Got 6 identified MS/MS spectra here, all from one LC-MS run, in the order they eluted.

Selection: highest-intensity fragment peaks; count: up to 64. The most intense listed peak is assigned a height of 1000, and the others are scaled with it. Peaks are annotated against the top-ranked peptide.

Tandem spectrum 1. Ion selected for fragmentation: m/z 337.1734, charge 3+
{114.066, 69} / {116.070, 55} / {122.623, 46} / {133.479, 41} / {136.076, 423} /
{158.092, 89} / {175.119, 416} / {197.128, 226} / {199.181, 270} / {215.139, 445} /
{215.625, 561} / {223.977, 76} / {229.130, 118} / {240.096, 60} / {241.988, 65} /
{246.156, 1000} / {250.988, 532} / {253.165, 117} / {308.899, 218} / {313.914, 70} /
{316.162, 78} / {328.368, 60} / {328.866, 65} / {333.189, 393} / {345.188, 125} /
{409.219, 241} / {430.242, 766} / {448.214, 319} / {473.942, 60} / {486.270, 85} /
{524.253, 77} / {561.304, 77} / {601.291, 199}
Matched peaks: y2 (246.156), imm(Y) (136.076), y1 (175.119), y3 (409.219), b5 (601.291), y2-17 (229.130), b2-17 (253.165), y1-17 (158.092), b4 (486.270), y4 (524.253)
Match: IRDTDYAR
How sure: very high

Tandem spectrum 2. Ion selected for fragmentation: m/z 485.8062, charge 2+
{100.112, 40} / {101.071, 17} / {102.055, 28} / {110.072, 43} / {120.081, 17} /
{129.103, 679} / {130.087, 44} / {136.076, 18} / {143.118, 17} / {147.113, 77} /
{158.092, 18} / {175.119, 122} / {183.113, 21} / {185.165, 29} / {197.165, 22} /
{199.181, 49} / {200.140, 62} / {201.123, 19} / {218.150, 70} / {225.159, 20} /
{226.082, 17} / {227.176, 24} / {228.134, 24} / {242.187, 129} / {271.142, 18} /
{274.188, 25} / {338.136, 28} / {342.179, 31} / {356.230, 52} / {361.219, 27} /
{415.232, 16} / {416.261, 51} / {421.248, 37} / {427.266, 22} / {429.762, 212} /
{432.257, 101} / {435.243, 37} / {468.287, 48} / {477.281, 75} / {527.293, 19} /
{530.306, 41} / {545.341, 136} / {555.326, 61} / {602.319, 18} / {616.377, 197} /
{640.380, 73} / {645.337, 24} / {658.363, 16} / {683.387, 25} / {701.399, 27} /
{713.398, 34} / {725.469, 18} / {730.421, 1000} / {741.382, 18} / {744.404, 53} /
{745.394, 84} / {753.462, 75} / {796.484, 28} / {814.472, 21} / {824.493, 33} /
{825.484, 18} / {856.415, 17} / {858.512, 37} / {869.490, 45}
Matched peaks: y1-18 (129.103), y1 (147.113), b6 (753.462), b5 (640.380), y2 (218.150), y2-18 (200.140), y1-17 (130.087), b7 (824.493), imm(E) (102.055), y2-17 (201.123), b4 (527.293), a6 (725.469), imm(Q) (101.071)
Match: RQEILIAK
How sure: high
Probable co-eluting peptide: LKNALASVR [z=2] - y1 (175.119), b2 (242.187), y2 (274.188), b3 (356.230), y3 (361.219), b4 (427.266), y4 (432.257), y5 (545.341), y6 (616.377), y7 (730.421), y8 (858.512)

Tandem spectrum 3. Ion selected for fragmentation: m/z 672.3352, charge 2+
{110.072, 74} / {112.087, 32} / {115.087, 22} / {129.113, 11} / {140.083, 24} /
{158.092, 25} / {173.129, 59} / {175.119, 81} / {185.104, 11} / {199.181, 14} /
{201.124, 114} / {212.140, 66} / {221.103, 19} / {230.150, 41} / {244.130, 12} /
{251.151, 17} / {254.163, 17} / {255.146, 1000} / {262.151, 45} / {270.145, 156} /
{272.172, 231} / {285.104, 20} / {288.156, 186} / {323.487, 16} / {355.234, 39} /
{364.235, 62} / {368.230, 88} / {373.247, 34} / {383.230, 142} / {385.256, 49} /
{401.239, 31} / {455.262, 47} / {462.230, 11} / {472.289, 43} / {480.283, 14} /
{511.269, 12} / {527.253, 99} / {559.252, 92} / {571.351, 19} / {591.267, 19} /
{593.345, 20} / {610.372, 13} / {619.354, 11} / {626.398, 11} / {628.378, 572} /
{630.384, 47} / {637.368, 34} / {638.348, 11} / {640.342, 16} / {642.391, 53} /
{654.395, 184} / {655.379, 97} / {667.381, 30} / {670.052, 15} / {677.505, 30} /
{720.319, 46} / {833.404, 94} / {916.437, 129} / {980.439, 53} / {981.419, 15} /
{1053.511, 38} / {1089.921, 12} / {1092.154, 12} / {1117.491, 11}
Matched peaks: y8-64 (916.437), y9-64^2 (527.253), y7 (833.404), y9^2 (559.252), y1 (175.119), imm(H) (110.072), b3 (364.235), y8 (980.439), y6 (720.319), y2 (262.151), imm(R-17) (112.087), y1-17 (158.092), y5 (591.267), a2 (199.181), b4 (511.269), y4 (462.230), imm(R) (129.113), y9 (1117.491)
Match: ILHM[Oxidation]IEEAESR
How sure: high

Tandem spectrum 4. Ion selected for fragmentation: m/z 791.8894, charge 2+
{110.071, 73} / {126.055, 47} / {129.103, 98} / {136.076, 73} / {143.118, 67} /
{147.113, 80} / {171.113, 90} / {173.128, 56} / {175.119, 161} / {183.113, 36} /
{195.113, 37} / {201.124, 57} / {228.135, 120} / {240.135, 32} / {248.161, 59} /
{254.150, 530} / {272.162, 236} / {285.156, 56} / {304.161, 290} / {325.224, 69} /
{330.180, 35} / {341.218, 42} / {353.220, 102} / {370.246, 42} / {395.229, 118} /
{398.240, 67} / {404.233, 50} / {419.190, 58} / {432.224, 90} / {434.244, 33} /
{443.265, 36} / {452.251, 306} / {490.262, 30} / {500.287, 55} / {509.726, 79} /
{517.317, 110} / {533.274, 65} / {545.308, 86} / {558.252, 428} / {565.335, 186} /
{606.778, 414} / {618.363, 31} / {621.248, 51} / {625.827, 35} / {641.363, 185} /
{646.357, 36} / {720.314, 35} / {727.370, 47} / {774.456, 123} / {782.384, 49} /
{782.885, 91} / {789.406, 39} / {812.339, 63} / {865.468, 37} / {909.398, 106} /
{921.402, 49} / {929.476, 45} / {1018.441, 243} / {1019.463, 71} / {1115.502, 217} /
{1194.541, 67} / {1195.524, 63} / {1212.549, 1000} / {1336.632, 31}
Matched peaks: y11 (1212.549), b3-18 (254.150), y10^2 (558.252), y11^2 (606.778), y2 (304.161), y9 (1018.441), b3 (272.162), y10 (1115.502), b6 (565.335), y1 (175.119), internal TVPP (395.229), b4-18 (353.220), p-18^2 (782.885), b2 (171.113), y9^2 (509.726), a2 (143.118), y11-18 (1194.541), y11-17 (1195.524), y3 (419.190), internal TV (201.124), internal TV-28 (173.128), y5 (621.248), internal PP (195.113), internal TV-18 (183.113), y6 (720.314)
Match: GLTVPPPSNVSDDER
How sure: very high

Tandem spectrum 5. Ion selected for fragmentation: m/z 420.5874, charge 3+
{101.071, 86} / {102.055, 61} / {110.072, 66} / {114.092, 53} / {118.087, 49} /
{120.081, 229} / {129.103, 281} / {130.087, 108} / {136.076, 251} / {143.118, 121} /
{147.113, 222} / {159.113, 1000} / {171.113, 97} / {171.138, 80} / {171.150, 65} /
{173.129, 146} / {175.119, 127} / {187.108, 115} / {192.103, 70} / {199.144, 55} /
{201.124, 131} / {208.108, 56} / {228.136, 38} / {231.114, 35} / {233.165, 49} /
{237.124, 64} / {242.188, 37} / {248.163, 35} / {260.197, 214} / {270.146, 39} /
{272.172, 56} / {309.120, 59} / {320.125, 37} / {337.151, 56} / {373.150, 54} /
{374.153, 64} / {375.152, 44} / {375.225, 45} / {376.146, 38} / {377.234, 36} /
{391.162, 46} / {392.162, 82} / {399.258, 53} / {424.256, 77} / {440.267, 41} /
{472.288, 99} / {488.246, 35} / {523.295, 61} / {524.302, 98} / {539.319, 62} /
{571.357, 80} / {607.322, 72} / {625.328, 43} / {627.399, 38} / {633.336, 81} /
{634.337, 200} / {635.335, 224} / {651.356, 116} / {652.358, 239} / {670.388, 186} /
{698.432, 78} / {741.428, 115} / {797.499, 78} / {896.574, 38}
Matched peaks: imm(Y) (136.076), y1 (175.119), y6 (698.432), y7 (797.499), a2 (237.124), y2 (272.172), y7^2 (399.258), y5 (627.399), y8 (896.574)
Match: YTVVVANLKPR
How sure: high

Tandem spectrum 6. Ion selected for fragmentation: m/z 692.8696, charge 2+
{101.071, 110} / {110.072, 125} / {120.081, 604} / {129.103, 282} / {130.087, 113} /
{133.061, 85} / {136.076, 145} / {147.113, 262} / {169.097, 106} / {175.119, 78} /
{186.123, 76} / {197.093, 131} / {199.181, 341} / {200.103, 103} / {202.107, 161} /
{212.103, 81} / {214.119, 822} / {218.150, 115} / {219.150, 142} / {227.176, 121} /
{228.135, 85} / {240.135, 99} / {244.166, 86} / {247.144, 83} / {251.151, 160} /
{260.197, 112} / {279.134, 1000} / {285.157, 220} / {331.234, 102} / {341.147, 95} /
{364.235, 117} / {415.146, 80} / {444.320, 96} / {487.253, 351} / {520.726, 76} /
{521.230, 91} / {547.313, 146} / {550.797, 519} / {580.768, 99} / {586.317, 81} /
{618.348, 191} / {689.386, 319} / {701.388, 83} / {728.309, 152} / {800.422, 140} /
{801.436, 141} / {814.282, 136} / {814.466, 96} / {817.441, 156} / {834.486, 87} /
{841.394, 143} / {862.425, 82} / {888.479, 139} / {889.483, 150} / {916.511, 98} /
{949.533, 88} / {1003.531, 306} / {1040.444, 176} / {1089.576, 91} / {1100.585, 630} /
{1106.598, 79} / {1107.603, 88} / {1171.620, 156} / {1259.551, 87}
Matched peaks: b2 (214.119), y10 (1100.585), y10^2 (550.797), y9 (1003.531), y1-18 (129.103), y1 (147.113), b3 (285.157), y11 (1171.620), b2-17 (197.093), y1-17 (130.087), y2 (260.197), y4 (444.320), y11^2 (586.317), internal PSDD (415.146), a2 (186.123)
Match: VNAPSDDEIALLK
How sure: very high
Probable co-eluting peptide: ILNQHGDM[Oxidation]DFAQAASELAK [z=3] - y2 (218.150), b2 (227.176), y3 (331.234), y5 (547.313), y6 (618.348), y7 (689.386), y8 (817.441), y9 (888.479), b9 (1040.444)

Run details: Sample origin: Vibrio cholerae O1 biovar El Tor str. N16961. Sample conditions: strain: N16961; material: membrane fraction; fraction: gel band 10. Enzyme: trypsin. The data come from Orbitrap Fusion Lumos.